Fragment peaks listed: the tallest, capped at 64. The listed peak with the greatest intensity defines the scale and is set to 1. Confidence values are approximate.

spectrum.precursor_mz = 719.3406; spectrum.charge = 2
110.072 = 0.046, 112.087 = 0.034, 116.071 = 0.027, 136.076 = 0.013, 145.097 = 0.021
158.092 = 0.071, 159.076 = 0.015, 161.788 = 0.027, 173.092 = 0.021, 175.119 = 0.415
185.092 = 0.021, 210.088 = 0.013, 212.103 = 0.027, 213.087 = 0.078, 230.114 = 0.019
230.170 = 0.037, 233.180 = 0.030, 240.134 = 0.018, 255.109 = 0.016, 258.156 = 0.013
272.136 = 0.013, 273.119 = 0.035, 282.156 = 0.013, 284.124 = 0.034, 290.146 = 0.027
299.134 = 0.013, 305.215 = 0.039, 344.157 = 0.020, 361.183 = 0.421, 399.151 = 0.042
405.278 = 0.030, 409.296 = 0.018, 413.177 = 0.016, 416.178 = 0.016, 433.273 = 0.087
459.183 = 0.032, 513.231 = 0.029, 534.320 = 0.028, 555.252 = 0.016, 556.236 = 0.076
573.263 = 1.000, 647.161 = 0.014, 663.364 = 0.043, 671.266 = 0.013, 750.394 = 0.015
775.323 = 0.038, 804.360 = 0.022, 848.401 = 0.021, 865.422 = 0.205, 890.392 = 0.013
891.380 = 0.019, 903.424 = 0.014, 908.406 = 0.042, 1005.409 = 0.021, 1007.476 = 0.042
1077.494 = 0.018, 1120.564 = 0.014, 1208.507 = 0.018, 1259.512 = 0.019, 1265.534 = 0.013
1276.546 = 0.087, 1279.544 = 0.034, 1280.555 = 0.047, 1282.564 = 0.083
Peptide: [TMTpro]-QTESDPDADR (99%)
Modifications: a TMTpro tag on the N-terminus; Formula: C51[13C]7H93N15[15N]2O25; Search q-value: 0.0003; Observed mass: 1436.667 Da; Order not fixed by the main ion series: P6-D7
Matched peaks:
112.09 → immonium R-NH3
158.09 → y1-NH3
175.12 → y1
185.09 → internal DP-CO
213.09 → internal DP
272.14 → y2-H2O
273.12 → y2-NH3
284.12 → internal PDA
290.15 → y2
305.22 → cleaved tag
344.16 → y3-NH3
361.18 → y3
399.15 → internal DPDA
405.28 → a1
433.27 → b1
459.18 → y4-NH3
534.32 → b2
555.25 → y5-H2O
556.24 → y5-NH3
573.26 → y5
663.36 → b3
671.27 → y6-NH3
750.39 → b4
775.32 → y7
848.40 → b5-NH3
865.42 → b5
1005.41 → y9
1077.49 → b7

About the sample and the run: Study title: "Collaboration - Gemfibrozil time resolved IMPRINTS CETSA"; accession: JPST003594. Biological source: Homo sapiens. Conditions of this sample: strain: PC3; fraction: 12. Enzyme: trypsin. Mass spectrometer Q Exactive, fragmentation HCD.